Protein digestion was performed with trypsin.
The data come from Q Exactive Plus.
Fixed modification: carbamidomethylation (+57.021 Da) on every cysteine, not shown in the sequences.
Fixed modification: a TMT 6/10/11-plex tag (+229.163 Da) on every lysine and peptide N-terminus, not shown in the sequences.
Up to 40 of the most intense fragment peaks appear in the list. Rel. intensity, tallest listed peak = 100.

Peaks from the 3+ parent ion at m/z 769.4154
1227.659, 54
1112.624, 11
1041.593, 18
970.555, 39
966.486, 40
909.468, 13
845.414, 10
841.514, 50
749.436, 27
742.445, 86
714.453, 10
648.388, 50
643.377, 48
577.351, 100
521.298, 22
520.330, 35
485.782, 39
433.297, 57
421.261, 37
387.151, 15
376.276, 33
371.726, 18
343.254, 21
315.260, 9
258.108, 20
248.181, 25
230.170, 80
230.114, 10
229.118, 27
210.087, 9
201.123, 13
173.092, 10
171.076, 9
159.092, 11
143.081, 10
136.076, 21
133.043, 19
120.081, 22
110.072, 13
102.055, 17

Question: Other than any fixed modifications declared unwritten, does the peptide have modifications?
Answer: Nope.

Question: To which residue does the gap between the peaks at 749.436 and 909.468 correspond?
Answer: The gap comes to 160.032. The residue that fits is cysteine (C) with carbamidomethylation, residue mass 160.031.

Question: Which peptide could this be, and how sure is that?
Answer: IWNVVEAADIGCTAGSGK
Match confidence: 0.99

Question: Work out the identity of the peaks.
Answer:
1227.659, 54 b9
1112.624, 11 b8
1041.593, 18 b7
970.555, 39 b6
966.486, 40 y8
909.468, 13 y7
845.414, 10 ?
841.514, 50 b5
749.436, 27 y6
742.445, 86 b4
714.453, 10 a4
648.388, 50 y5
643.377, 48 b3
577.351, 100 y4
521.298, 22 ?
520.330, 35 y3
485.782, 39 ?
433.297, 57 y2
421.261, 37 ?
387.151, 15 internal EAAD
376.276, 33 y1
371.726, 18 ?
343.254, 21 b1
315.260, 9 a1
258.108, 20 internal AAD
248.181, 25 ?
230.170, 80 cleaved tag
230.114, 10 internal TAG
229.118, 27 internal VE
210.087, 9 ?
201.123, 13 internal VE-28
173.092, 10 internal TA
171.076, 9 ?
159.092, 11 Imm-W
143.081, 10 internal AA
136.076, 21 ?
133.043, 19 Imm-C(cam)
120.081, 22 ?
110.072, 13 ?
102.055, 17 Imm-E

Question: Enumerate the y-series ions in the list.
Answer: y1, y2, y3, y4, y5, y6, y7 and y8.